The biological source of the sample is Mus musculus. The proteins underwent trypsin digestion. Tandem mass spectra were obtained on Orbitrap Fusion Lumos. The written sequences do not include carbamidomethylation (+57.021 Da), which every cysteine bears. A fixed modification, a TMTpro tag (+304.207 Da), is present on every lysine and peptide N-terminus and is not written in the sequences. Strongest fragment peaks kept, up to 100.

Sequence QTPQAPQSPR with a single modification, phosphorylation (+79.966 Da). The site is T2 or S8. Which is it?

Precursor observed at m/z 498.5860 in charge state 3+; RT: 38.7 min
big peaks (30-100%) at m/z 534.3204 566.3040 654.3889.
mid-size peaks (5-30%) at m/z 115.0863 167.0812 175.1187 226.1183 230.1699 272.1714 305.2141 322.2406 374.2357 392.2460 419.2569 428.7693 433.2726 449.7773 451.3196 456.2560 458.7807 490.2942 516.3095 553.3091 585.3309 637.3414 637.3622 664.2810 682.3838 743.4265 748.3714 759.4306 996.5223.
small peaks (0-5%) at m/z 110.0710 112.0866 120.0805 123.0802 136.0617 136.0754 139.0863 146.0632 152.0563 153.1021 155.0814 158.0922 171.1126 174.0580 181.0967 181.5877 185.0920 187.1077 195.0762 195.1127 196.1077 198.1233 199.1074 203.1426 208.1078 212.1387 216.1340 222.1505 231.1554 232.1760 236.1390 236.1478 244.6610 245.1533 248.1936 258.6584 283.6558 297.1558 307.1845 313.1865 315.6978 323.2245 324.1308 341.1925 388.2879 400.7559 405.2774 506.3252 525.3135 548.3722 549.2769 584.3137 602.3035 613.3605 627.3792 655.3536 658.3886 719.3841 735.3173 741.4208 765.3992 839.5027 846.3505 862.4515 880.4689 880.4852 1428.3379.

Localization to S8 is in line with b2 at 534.3204, y5 at 664.2810 and b4 at 759.4306; localization to T2 is not. The modification is located at S8, i.e. QTPQAPQS(ph)PR.

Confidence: high, 99%
Peak assignments:
| m/z | ion |
|---|---|
| 175.12 | y1 +R |
| 272.17 | y2 +P |
| 664.28 | y5 +PQS(ph) |
| 735.32 | y6 +A |
| 433.27 | b1 +Q |
| 534.32 | b2 +T |
| 759.43 | b4 +PQ |
| 158.09 | y1-17 |
| 341.19 | y3-98 |
| 566.30 | y5-98 |
| 283.66 | y5-98^2 |
| 324.13 | y5-17^2 |
| 637.34 | y6-98 |
| 765.40 | y7-98 |
| 846.35 | y7-17 |
| 862.45 | y8-98 |
| 516.31 | b2-18 |
| 613.36 | b3-18 |
| 741.42 | b4-18 |
| 405.28 | a1 |
| 506.33 | a2 |
| 297.16 | PQA internal |
| 112.09 | imm(R-17) |
| 305.21 | intact tag |